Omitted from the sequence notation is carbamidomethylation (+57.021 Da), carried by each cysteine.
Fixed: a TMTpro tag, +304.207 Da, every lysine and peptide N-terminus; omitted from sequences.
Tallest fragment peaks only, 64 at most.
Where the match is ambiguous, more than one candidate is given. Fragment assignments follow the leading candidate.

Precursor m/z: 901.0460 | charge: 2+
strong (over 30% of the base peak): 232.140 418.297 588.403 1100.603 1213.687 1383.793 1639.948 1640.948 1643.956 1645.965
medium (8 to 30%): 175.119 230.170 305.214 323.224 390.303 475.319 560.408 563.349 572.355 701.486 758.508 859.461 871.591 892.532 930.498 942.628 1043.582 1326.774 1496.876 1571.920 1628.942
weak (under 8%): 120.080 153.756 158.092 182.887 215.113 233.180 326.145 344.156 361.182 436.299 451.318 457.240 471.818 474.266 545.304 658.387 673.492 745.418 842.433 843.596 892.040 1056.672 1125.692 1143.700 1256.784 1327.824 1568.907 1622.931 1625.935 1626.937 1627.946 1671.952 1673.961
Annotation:
y1+ +R 175.119
y2+ +G 232.140
y3+ +E 361.182
y4+ +I 474.266
y5+ +A 545.304
y6+ +L 658.387
y7+ +S 745.418
y8+ +N 859.461
y9+ +A 930.498
y10+ +L 1043.582
y11+ +G 1100.603
y12+ +L 1213.687
y13+ +L 1326.774
y14+ +G 1383.793
b1+ +L 418.297
b2+ +G 475.319
b3+ +L 588.403
b4+ +L 701.486
b5+ +G 758.508
b6+ +L 871.591
b7+ +A 942.628
b8+ +N 1056.672
b9+ +S 1143.700
b10+ +L 1256.784
b11+ +A 1327.824
y1-NH3+ 158.092
y2-NH3+ 215.113
y3-NH3+ 344.156
y4-NH3+ 457.240
y8-NH3+ 842.433
b9-H2O+ 1125.692
a1+ 390.303
a3+ 560.408
a4+ 673.492
a6+ 843.596
prec-H2O++ 892.040
prec-NH3++ 892.532
tag ion 305.214
Proposed peptides:
- LGLLGLANSLAIEGR, 99%
Modifications: only the fixed ones | Precursor mass error: -1.1 ppm | Cleavages seen: 14 of 14 | Protein: Peroxisomal multifunctional enzyme type 2 (HSD17B4, P51659) | Protein positions: 169-183 | Species: Homo sapiens | Measured neutral mass: 1800.077 Da | Order not fixed by the main ion series: none

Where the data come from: The sample under study is from Homo sapiens. Proteins were digested with trypsin. Recorded with HCD fragmentation (instrument: Orbitrap Exploris 480).